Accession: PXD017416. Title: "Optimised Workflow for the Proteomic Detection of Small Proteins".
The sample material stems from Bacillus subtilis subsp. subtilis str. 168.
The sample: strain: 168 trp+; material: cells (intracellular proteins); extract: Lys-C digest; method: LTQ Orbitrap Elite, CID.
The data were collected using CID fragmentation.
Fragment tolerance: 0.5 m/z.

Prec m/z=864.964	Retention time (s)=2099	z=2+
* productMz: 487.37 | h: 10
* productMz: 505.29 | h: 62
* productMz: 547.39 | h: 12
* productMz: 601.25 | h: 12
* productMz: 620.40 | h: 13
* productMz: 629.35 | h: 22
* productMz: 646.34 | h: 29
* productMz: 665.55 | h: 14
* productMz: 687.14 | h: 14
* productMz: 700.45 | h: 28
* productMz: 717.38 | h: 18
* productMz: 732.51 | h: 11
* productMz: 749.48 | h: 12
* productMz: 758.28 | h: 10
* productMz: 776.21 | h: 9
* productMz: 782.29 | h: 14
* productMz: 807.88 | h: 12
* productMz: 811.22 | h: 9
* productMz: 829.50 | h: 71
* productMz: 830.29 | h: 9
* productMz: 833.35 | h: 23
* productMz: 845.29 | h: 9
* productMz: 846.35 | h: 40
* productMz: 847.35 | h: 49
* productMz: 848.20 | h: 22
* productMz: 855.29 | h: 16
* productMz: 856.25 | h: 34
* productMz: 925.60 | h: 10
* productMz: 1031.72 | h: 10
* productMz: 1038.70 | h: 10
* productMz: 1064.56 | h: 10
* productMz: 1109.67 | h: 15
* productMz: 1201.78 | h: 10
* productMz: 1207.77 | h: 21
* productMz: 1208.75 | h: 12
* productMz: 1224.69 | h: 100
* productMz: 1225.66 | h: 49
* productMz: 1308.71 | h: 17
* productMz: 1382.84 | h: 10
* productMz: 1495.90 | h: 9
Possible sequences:
- NGVEQGLARIADGTLSK (0.99)
Modified residues: none
Chemical formula: C72H125N23O26
Intensity explained: 45%
Cleavages seen: 9 of 16
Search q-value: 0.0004
From protein: Isochorismate synthase DhbC (dhbC, P45744)
Position in protein: 129-145
Organism: Bacillus subtilis
Measured neutral mass: 1727.913 Da
Annotated peaks: 487.37 [y5-H2O], 505.29 [y5], 620.40 [y6], 665.55 [y13++], 856.25 [prec-H2O++], 925.60 [b9], 1031.72 [y10], 1038.70 [b10], 1109.67 [b11], 1201.78 [y12], 1207.77 [b12-NH3], 1208.75 [b12-NH3 isotope], 1224.69 [b12], 1225.66 [b12 isotope], 1382.84 [b14], 1495.90 [b15]